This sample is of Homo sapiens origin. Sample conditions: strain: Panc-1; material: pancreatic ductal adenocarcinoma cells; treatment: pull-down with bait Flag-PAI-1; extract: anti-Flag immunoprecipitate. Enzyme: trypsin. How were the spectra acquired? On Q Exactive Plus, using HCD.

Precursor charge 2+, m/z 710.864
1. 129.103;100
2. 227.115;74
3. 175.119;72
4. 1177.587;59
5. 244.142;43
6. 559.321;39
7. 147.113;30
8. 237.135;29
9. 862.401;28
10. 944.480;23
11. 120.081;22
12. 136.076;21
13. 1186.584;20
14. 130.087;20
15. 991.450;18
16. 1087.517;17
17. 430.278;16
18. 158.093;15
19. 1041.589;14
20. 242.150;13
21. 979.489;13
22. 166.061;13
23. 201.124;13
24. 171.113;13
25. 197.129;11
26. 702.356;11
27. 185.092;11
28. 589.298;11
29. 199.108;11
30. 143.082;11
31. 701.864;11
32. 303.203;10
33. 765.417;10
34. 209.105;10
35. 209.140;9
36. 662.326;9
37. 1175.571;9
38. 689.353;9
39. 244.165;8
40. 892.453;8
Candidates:
1. SRPTSFADELAAR (prob. 99%)
Modified residues: none; Elemental formula: C60H97N19O21; Calculated monoisotopic mass: 1419.7106 Da; Share of listed intensity explained: 57%; Bonds covered: 7 of 12; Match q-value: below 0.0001
Peak annotations: 175.119 y1, 430.278 y4, 559.321 y5, 892.453 y8, 979.489 y9, 1177.587 y11, 589.298 y11++, 244.142 b2, 862.401 b8, 991.450 b9, 1175.571 b11, 158.093 y1-NH3, 227.115 b2-NH3, 1087.517 b10-NH3, 701.864 precursor-H2O++, 702.356 precursor-NH3++, 143.082 int(AA), 171.113 int(PT-CO), 199.108 int(PT), 120.081 immonium F